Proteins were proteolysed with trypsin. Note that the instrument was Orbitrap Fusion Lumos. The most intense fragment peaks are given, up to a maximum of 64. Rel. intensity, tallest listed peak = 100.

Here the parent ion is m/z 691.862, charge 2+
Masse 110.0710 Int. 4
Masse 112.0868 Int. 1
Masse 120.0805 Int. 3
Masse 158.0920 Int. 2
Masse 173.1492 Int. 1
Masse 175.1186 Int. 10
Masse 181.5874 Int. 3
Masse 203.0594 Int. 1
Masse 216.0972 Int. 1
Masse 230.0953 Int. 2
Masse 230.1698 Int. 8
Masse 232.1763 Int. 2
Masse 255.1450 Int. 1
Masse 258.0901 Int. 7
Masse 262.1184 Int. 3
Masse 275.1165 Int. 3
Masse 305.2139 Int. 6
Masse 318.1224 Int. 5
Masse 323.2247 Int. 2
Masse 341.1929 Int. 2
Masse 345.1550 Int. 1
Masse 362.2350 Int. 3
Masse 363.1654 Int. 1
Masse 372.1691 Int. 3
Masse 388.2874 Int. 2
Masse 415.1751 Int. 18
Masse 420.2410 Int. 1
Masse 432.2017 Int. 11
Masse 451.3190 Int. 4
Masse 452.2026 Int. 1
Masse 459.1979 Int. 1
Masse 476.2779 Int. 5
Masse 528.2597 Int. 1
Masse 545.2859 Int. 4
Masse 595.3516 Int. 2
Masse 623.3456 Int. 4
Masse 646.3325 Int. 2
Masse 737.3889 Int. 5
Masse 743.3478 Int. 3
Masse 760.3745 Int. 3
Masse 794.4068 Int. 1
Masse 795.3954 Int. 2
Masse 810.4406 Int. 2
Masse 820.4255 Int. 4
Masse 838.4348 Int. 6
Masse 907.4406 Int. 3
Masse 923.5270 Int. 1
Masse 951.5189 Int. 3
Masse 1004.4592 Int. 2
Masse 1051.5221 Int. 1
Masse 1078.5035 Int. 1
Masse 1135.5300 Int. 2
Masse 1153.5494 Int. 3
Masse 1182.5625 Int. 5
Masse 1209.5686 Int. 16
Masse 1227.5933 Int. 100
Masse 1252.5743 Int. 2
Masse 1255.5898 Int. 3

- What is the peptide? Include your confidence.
  (tmtpro)-GNFNTLPC(cam)R, 99%

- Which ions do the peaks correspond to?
  112.0868 is Imm-R-NH3, 120.0805 is Imm-F, 158.0920 is y1-NH3, 175.1186 is y1, 305.2139 is cleaved tag, 318.1224 is y2-NH3, 345.1550 is FNT-H2O internal, 362.2350 is b1, 363.1654 is FNT internal, 415.1751 is y3-NH3, 432.2017 is y3, 476.2779 is b2, 528.2597 is y4-NH3, 545.2859 is y4, 595.3516 is a3, 623.3456 is b3, 646.3325 is y5, 737.3889 is b4, 743.3478 is y6-NH3, 760.3745 is y6, 810.4406 is a5, 820.4255 is b5-H2O, 838.4348 is b5, 907.4406 is y7, 923.5270 is a6, 951.5189 is b6, 1004.4592 is y8-NH3

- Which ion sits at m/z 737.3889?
  At m/z 737.3889: b4, corresponding to the first 4 residues (GNFN), charge 1+.